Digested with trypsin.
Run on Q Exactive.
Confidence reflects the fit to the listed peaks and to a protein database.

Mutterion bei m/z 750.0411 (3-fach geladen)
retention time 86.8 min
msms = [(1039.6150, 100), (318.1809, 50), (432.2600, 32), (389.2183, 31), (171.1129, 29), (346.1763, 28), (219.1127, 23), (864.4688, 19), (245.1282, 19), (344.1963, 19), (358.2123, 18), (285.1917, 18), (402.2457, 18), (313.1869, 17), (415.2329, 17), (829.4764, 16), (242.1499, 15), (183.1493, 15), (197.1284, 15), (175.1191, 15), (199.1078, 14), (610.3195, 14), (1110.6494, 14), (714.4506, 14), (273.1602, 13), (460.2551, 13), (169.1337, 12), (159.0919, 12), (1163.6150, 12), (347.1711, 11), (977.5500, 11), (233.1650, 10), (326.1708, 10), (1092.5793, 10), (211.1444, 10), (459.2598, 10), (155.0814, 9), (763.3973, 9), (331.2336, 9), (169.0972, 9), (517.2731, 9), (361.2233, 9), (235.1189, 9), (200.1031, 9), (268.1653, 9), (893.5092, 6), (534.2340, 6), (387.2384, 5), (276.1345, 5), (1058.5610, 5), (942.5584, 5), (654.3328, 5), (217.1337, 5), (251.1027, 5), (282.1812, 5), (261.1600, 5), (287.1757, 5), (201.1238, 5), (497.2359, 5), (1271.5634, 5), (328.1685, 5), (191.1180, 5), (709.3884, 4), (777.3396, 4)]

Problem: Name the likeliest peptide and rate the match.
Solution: TPFLMSGTSYADLLPHDVQR
Posterior probability: 99%

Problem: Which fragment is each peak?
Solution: 175.12 -> y1; 402.25 -> y3; 517.27 -> y4; 654.33 -> y5; 864.47 -> y7; 977.55 -> y8; 1092.58 -> y9; 1163.62 -> y10; 199.11 -> b2; 346.18 -> b3; 459.26 -> b4; 1271.56 -> b12; 328.17 -> b3-H2O; 171.11 -> a2; 318.18 -> a3; 358.21 -> internal PFL

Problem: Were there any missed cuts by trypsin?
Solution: No site was missed.

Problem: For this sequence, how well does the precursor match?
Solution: From the calculated m/z, 750.0404, an error of +0.9 ppm follows.